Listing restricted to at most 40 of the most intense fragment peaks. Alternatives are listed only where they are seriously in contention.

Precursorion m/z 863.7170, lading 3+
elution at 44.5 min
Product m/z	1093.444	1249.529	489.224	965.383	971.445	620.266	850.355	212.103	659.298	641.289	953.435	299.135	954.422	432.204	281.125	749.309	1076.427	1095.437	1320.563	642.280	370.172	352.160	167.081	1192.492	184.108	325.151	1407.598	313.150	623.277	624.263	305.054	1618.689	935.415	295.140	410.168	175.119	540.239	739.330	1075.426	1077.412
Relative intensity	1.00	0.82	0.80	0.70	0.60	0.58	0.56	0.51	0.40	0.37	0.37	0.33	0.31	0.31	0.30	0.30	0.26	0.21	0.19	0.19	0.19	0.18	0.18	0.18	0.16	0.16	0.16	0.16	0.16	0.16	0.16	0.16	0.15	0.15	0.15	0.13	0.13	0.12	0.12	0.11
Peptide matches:
1. NPGTSTTPSQPNSAGVQDTEMGPC(cam)R (0.99)
Modified residues: carbamidomethylation on C24 | Theoretical neutral mass: 2588.1231 Da | Precursor error: +2.3 ppm | Intensity explained: 85% | Bond coverage: 15 of 24 | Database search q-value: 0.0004 | Protein match: Insulin-like growth factor-binding protein 6 (IGFBP6, P24592) | Location: 140-164 | Taxon: Homo sapiens
Labelled peaks: 175.119 y1, 432.204 y3, 489.224 y4, 620.266 y5, 749.309 y6, 850.355 y7, 965.383 y8, 1093.444 y9, 1249.529 y11, 1320.563 y12, 1407.598 y13, 1618.689 y15, 212.103 b2, 370.172 b4, 659.298 b7, 971.445 b10, 1075.426 y9-H2O, 352.160 b4-H2O, 540.239 b6-H2O, 641.289 b7-H2O, 642.280 b7-NH3, 739.330 b8-NH3, 953.435 b10-H2O, 954.422 b10-NH3, 184.108 a2, 281.125 internal PNS-H2O, 295.140 internal PSQ-H2O, 299.135 internal PNS, 313.150 internal PSQ

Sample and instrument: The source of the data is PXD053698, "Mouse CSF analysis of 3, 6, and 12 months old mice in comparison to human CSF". The study's record names Homo sapiens and Mus musculus. Experimental condition: clinical group: no history of neurological disease; material: cerebrospinal fluid. Protease for the digest: trypsin. Mass spectrometer: Q Exactive. Fragmentation method: HCD.